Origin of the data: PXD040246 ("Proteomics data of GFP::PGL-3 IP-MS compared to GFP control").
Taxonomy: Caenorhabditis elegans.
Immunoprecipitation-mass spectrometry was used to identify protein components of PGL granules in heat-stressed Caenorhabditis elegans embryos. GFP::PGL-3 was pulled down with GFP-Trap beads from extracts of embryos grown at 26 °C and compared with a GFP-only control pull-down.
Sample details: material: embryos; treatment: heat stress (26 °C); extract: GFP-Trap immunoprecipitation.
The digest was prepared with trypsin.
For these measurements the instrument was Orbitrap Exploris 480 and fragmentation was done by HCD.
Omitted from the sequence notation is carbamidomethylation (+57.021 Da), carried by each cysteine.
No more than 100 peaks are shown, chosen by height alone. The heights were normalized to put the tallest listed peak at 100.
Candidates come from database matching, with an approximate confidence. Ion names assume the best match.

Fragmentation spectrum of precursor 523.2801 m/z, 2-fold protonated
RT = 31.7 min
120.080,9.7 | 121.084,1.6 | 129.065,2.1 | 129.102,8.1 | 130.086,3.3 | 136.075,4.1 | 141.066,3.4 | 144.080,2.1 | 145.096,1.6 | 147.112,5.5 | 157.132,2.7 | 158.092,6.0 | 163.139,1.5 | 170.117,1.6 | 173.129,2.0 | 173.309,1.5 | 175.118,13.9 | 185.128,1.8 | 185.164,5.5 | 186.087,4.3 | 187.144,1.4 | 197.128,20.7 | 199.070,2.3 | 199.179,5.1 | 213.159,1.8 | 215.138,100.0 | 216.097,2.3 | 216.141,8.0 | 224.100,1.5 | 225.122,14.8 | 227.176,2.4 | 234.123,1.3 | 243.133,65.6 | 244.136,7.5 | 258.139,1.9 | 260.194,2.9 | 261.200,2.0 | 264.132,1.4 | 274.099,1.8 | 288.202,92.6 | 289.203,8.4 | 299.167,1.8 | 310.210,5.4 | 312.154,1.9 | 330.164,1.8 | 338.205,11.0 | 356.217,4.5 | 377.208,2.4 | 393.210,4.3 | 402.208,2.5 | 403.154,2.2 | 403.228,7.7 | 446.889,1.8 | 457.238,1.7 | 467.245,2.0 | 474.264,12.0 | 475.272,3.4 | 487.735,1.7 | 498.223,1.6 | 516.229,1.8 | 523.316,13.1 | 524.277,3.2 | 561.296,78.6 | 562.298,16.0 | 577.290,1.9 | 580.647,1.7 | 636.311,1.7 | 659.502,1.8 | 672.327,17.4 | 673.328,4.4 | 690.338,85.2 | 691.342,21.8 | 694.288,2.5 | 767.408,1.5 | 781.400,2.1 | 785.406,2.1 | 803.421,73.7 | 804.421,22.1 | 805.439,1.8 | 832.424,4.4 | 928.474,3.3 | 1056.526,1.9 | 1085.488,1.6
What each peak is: 158.092 (y1-NH3), 175.118 (y1), 199.179 (internal LL-CO), 215.138 (a2), 216.141 (a2 13C), 225.122 (b2-H2O), 227.176 (internal LL), 243.133 (b2), 244.136 (b2 13C), 288.202 (y2), 289.203 (y2 13C), 312.154 (internal LES-H2O), 330.164 (internal LES), 338.205 (b3-H2O), 356.217 (b3), 393.210 (y7-H2O++), 403.228 (y3), 457.238 (y4-NH3), 467.245 (b4-H2O), 474.264 (y4), 475.272 (y4 13C), 561.296 (y5), 562.298 (y5 13C), 672.327 (y6-H2O), 673.328 (y6-H2O 13C), 690.338 (y6), 691.342 (y6 13C), 785.406 (y7-H2O), 803.421 (y7), 804.421 (y7 13C)
Plausible peptides:
- ELLESADIR (confidence 99%)
PTMs: none; Calculated monoisotopic mass: 1044.5451 Da; Explained intensity: 81%; Cleavages seen: 7 of 8; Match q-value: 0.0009; Neutral mass: 1044.546 Da